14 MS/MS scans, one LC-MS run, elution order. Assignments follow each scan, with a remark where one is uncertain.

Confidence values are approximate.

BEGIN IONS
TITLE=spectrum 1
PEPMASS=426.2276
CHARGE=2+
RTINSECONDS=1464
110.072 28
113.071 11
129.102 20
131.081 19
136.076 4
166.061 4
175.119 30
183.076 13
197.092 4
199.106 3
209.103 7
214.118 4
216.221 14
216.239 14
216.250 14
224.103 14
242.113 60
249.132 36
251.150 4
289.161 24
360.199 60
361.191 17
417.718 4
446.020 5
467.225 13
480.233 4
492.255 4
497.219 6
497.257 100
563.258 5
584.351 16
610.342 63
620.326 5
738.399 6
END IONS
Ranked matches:
* (ac)-AQIHAGGR, 0.90
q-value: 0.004
Fragment annotation:
y5	497.26
y6	610.34
b2	242.11
y4	360.20
y5^2	249.13
y1	175.12
H immonium	110.07
y3	289.16
y7-NH3^2	361.19
b2-H2O	224.10
internal HA	209.10
y7	738.40
a2	214.12
b4	492.26
internal IH	251.15
y5-NH3	480.23
precursor-NH3^2	417.72

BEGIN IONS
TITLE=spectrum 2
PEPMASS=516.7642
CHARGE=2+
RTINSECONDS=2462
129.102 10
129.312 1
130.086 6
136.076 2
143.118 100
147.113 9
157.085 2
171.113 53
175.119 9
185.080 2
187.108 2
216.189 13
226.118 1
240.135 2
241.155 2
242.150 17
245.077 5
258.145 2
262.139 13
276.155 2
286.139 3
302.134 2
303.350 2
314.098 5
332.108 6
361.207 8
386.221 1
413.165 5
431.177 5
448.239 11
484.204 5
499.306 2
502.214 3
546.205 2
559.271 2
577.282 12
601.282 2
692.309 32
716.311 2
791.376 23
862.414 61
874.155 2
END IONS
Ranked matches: not identified

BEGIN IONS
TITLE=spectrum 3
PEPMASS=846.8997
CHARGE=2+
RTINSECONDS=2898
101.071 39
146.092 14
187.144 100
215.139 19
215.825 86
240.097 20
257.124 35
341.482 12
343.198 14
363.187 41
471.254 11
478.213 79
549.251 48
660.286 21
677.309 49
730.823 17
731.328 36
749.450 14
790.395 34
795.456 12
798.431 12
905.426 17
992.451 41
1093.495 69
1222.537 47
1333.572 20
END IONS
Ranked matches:
* TLQQETSEIQAN(deam)SDK, 0.65
* TLQQETSEIQ(deam)ANSDK, 0.20
Too few site-determining ions to place the modification firmly.
Fragment annotation (top candidate):
a2	187.14
y10	1093.50
y11	1222.54
y9	992.45
Q immonium	101.07
y13-NH3^2	731.33
internal QQ	257.12
y12-NH3	1333.57
b2	215.14
y8	905.43
y13-H2O^2	730.82
b3	343.20
b4	471.25

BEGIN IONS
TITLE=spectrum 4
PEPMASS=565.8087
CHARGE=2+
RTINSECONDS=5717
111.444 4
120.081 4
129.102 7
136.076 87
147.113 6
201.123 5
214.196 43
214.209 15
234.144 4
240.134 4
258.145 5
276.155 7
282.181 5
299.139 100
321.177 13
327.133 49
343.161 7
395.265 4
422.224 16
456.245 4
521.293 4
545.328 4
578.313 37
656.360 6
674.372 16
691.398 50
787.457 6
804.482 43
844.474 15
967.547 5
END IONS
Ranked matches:
* GDLGIEVGIEK via the M+1 peak, 0.90
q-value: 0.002
Fragment annotation:
y6	674.37
y8	844.47
y2	276.16
y1-H2O	129.10
b4	343.16
y6-H2O	656.36
y7	787.46
y1	147.11
a3	258.15
y5	545.33
b5	456.25

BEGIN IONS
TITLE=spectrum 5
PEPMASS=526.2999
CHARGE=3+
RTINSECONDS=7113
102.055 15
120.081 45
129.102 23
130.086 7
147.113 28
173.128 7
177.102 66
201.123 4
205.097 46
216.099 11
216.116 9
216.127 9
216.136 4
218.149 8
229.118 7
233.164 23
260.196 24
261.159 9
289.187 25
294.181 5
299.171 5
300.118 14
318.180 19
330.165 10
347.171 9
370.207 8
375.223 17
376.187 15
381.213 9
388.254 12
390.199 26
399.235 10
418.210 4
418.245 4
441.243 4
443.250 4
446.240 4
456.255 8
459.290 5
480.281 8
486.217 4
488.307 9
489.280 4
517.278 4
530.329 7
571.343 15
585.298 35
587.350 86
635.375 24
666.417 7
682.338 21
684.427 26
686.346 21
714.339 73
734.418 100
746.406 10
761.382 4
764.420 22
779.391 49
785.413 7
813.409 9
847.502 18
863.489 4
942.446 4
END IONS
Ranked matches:
* IKTEVLIPSDVSFK via the M+1 peak, 0.90
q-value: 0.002
Fragment annotation:
y7	779.39
F immonium	120.08
y1	147.11
b6	684.43
y7^2	390.20
y1-H2O	129.10
y6	682.34
E immonium	102.06
b5	571.34
internal PSD	300.12
internal TEV	330.17
y3	381.21
y4	480.28
y1-NH3	130.09
b6-H2O	666.42
y2	294.18
internal TEVL	443.25
y7-H2O	761.38
internal PSDVS	486.22

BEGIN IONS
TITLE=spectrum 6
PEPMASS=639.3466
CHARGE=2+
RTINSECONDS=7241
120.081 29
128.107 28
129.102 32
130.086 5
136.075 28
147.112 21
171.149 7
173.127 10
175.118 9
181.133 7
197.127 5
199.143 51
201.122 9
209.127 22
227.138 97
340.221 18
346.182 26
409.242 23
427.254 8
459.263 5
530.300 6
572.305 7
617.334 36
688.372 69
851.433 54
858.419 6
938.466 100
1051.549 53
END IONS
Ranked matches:
* (ac)-LALSYASAIGGGR, 0.85
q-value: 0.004
Fragment annotation:
y10	938.47
b2	227.14
y8	688.37
y9	851.43
y11	1051.55
a2	199.14
y7	617.33
Y immonium	136.08
a1	128.11
y4	346.18
b4-H2O	409.24
b2-H2O	209.13
b3	340.22
internal LS-CO	173.13
internal LS	201.12
y1	175.12
b4	427.25
b5-H2O	572.31
y6	530.30
y5	459.26

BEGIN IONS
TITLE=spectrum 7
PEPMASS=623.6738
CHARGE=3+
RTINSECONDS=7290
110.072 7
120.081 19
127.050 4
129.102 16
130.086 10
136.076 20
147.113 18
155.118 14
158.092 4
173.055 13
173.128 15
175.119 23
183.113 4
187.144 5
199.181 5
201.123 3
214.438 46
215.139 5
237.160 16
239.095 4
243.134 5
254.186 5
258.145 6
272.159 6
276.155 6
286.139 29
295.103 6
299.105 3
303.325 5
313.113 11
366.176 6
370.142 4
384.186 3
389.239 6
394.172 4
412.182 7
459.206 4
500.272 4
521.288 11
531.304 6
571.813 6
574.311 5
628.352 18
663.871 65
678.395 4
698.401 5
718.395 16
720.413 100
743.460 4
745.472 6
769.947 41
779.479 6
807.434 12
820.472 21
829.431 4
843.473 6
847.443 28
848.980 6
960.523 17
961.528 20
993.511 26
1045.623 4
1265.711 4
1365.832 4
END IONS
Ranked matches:
* GN(deam)GTVLALTPEREELLR, 0.90
Fragment annotation:
y12^2	720.41
y11^2	663.87
y13^2	769.95
y1	175.12
y14^2	820.47
y10^2	628.35
internal TV-CO	173.13
b2	173.06
b4-H2O	313.11
y8^2	521.29
b5-H2O	412.18
y9^2	571.81
internal GTV	258.15
y15^2	848.98
internal EL	243.13
internal LT-CO	187.14
internal LT	215.14
internal TV-H2O	183.11
y1-NH3	158.09
internal TV	201.12

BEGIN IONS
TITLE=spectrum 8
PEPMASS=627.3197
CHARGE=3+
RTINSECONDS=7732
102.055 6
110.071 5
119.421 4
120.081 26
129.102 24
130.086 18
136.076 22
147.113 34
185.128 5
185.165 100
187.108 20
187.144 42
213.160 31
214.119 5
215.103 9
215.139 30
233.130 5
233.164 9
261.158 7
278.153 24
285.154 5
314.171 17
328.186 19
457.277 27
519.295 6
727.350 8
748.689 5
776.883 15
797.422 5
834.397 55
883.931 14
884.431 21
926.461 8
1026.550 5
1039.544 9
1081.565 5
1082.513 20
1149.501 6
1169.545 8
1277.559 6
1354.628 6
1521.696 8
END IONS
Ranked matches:
* IVDVVNASPETVDQLMK and a sodium ion in place of a proton (+21.982 Da), position not fixed by the fragments, 0.90
Fragment annotation:
a2	185.17
y15^2	834.40
y1	147.11
b2	213.16
y1-H2O	129.10
y2	278.15
y16^2+i	884.43
y9	1082.51
internal VD-CO	187.11
b3	328.19
y1-NH3	130.09
internal VDV	314.17
y14^2	776.88
y16^2	883.93
internal VD	215.10
y13^2	727.35
y10	1169.55
y4	519.30
y12	1354.63
internal VN	214.12
internal VNA	285.15

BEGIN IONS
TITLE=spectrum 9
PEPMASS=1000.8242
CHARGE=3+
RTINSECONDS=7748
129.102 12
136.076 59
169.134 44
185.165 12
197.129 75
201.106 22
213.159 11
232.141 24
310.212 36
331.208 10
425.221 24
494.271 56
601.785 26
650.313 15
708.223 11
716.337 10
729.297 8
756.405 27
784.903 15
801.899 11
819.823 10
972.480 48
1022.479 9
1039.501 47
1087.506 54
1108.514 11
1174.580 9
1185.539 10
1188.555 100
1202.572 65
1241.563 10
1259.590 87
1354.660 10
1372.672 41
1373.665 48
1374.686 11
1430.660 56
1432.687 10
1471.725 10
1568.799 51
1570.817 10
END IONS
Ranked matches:
* VVDNPEKNEYPMPIIATDTDYVYVGR via the M+2 peak, 0.90
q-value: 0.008
Fragment annotation:
b10	1188.56
y11	1259.59
Y immonium	136.08
y4	494.27
y9	1087.51
y8	972.48
y12+i	1373.67
y12	1372.67
y6	756.41
y2	232.14
y3	331.21
y12-H2O	1354.66

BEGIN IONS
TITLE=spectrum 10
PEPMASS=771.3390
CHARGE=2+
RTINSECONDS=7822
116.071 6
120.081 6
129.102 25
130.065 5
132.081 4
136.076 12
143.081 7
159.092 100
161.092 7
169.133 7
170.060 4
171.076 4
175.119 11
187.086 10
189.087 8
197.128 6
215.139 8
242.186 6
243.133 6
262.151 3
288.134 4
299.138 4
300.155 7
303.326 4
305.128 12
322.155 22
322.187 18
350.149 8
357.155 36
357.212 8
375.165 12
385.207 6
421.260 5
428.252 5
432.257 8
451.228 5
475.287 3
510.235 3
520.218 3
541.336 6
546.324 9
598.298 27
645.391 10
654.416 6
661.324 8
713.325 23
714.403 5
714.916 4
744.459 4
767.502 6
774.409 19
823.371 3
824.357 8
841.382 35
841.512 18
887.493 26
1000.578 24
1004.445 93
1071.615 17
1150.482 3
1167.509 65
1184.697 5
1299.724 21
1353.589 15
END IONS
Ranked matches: unknown

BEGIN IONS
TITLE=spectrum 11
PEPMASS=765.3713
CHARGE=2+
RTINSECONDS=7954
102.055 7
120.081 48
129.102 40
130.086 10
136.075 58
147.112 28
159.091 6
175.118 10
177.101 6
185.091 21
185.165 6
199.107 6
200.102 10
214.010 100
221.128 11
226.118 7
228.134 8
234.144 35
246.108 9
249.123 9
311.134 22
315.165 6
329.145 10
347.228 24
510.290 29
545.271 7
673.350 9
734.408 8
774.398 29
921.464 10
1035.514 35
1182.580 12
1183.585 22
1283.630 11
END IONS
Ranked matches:
* SGTTFNFTYYLSK via the M+1 peak, 0.99
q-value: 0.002
Fragment annotation:
Y immonium	136.08
F immonium	120.08
y1-H2O	129.10
y8	1035.51
y2	234.14
y6	774.40
y4	510.29
y1	147.11
y3	347.23
y9+i	1183.59
y9	1182.58
internal TF-CO	221.13
y10	1283.63
y1-NH3	130.09
b4-H2O	329.15
y7	921.46
y5	673.35
b3	246.11
internal TF	249.12

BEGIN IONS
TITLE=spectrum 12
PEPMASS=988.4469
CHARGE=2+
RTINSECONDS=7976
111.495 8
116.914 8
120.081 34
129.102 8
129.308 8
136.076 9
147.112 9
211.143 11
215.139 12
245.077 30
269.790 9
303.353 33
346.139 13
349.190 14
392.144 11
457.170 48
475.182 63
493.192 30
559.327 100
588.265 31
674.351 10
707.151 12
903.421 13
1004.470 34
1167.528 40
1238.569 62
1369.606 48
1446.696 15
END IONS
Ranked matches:
* EDFTIMAYTNDDPIMAK via the M+1 peak, 0.99
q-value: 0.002
Fragment annotation:
y5	559.33
b4-H2O	475.18
y11	1238.57
y12	1369.61
y10	1167.53
F immonium	120.08
y9	1004.47
b5-H2O	588.27
b4	493.19
b2	245.08
y3	349.19
y8	903.42
internal TI	215.14
internal PI	211.14
b3	392.14
y6	674.35
Y immonium	136.08
y1	147.11
y1-H2O	129.10

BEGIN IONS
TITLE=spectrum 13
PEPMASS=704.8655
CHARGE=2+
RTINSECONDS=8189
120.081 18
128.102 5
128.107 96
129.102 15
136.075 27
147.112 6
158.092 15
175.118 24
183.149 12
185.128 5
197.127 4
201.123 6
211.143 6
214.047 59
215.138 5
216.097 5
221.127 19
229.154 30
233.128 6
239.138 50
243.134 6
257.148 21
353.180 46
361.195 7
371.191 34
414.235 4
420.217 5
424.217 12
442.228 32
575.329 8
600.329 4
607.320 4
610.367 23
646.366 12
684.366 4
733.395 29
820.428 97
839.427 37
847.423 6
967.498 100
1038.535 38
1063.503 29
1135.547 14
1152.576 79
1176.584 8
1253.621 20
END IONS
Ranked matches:
* (ac)-ITNAFSSATLWR, 0.85
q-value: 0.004
Fragment annotation:
y8	967.50
y7	820.43
a1	128.11
y10	1152.58
b2-H2O	239.14
b3-H2O	353.18
y9	1038.54
b3	371.19
b4	442.23
a2	229.15
y6	733.40
y1	175.12
b2	257.15
y11	1253.62
F immonium	120.08
y1-NH3	158.09
y10-NH3	1135.55
y5	646.37
b4-H2O	424.22
y4	575.33
y2	361.20
internal TL	215.14
internal TN	216.10
internal TL-H2O	197.13
a4	414.24

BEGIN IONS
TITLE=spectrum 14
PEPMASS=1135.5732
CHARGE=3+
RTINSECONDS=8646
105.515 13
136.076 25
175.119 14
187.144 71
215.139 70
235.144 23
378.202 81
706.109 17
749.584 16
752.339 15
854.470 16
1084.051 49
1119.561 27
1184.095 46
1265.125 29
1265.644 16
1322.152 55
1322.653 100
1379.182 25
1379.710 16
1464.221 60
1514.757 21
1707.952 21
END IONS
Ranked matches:
* TIYVGNINYQATEDDLRPVFAEYGEVISVK via the M+1 peak, 0.60
Fragment annotation:
y23^2+i	1322.65
b3	378.20
a2	187.14
b2	215.14
y26^2	1464.22
y23^2	1322.15
y19^2	1084.05
y22^2	1265.13
y20^2	1119.56
Y immonium	136.08

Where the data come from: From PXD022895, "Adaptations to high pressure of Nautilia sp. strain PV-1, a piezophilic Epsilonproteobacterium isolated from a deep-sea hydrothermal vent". The material is from Nautilia sp. PV-1. Recorded for this sample: strain: PV-1; material: cells; genome: NZ_CP026530. Proteolysis: trypsin. Acquisition instrument: Q Exactive HF.